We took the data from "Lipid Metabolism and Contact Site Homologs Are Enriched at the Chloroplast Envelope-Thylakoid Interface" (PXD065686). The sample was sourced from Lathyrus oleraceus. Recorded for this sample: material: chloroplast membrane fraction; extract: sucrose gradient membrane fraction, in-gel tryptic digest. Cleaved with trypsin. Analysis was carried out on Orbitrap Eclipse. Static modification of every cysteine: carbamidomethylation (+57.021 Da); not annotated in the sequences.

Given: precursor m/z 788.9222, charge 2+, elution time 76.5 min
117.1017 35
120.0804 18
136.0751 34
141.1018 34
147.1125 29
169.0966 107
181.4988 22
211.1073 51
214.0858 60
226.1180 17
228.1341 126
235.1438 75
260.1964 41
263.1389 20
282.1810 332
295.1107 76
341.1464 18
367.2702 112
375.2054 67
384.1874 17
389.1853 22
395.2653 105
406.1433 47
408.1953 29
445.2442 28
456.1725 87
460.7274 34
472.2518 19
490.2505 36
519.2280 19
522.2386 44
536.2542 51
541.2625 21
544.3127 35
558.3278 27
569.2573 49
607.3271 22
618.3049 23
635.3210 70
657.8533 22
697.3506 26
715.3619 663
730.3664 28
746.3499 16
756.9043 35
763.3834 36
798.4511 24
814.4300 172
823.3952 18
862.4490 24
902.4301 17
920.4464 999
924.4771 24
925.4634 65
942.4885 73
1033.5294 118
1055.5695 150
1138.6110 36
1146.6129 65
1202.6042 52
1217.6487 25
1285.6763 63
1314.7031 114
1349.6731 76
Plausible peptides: {"YVPALIPSTYAPER": "confident"}
Mods: none
Mass error: +0.1 ppm
Explained intensity: 41%
Bond coverage: 7 of 13
Assigned peaks:
Imm-Y: 136.08
a2: 235.14
b2: 263.14
internal PAL: 282.18
y3-NH3: 384.19
internal PALI: 395.27
y8(2+): 460.73
y4: 472.25
b5: 544.31
y12(2+): 657.85
y7: 823.40
y8-H2O: 902.43
y8: 920.45
y9: 1033.53
y10: 1146.61
y11: 1217.65
y12: 1314.70
Looks chimeric with: VQFM(ox)LQVPQDDIK/2 at m/z 788.91, with y1 147.11, b2 228.13, y2 260.20, b3 375.21, y4 490.25, b4 522.24, y5 618.30, b5 635.32, y6 715.36, b6 763.38, y7 814.43, b7 862.45, y8 942.49, y9 1055.57, y10 1202.60, y11 1349.67